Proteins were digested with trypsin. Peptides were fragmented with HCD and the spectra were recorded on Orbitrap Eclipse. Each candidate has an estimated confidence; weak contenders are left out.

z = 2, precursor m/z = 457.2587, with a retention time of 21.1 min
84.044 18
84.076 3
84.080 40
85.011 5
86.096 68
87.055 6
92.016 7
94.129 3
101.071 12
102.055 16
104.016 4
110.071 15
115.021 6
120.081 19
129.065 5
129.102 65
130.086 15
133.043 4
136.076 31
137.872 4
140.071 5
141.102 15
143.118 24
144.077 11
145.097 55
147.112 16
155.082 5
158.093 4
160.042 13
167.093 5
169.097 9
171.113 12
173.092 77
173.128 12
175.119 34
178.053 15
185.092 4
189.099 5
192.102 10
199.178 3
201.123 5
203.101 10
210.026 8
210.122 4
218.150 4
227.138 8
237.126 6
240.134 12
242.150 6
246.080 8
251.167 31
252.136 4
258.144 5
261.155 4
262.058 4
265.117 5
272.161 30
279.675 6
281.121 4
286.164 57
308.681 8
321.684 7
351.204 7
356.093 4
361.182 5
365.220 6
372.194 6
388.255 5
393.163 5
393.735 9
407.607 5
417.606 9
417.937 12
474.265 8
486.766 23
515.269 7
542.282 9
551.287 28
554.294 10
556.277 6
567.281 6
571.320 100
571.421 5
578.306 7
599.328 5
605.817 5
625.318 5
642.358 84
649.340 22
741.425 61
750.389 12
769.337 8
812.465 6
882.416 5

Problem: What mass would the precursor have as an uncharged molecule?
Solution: Taking the proton mass 1.00728 off the m/z and then multiplying by 2 gives 912.503 Da.

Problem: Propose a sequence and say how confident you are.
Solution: {"TAVAPIE[Carbamidomethyl]R": "very likely, 90%"}

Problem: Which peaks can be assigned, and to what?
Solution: 175.119 = y1 | 361.182 = y2 | 474.265 = y3 | 571.320 = y4 | 286.164 = y4^2 | 642.358 = y5 | 321.684 = y5^2 | 741.425 = y6 | 812.465 = y7 | 173.092 = b2 | 272.161 = b3 | 158.093 = y1-NH3 | 554.294 = y4-NH3 | 155.082 = b2-H2O | 145.097 = a2 | 141.102 = AP-CO internal | 143.118 = AV-CO internal | 169.097 = AP internal | 171.113 = AV internal | 242.150 = AVA internal | 86.096 = imm L/I

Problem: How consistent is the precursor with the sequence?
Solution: The calculated value is m/z 457.2587, and the resulting error is 0.0 ppm.